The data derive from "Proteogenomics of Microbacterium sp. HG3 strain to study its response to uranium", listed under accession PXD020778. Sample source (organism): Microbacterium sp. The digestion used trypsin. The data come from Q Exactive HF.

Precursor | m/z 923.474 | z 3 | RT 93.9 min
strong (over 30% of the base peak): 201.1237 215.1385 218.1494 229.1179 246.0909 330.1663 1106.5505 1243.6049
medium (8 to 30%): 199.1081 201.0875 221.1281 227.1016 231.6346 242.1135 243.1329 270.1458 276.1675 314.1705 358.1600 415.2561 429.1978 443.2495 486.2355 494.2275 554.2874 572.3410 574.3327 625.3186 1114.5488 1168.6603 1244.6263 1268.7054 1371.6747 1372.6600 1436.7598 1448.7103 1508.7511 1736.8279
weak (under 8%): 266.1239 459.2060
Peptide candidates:
1. TIDLEALYIDLHQHPELSFQETR | good, 90%
Mods: none
Calculated monoisotopic mass: 2767.3817 Da
Bonds covered: 8 of 22
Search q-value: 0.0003
Precursor neutral mass: 2767.400 Da
Stretches of unproven order: T1-I2, E5-I9, D10-H12, P15-E21, T22-R23
Matched peaks:
199.1081	int. PE-CO
201.0875	int. EA
201.1237	int. LS
215.1385	b_2
227.1016	int. PE
229.1179	int. ID
243.1329	int. LE
266.1239	int. HQ
276.1675	y_2
314.1705	int. LEA
330.1663	b_3
358.1600	int. DLE
415.2561	a_4
429.1978	int. DLEA
443.2495	b_4
554.2874	b_5-H2O
625.3186	b_6-H2O
1106.5505	y_9
1243.6049	y_10
1371.6747	y_11
1736.8279	y_14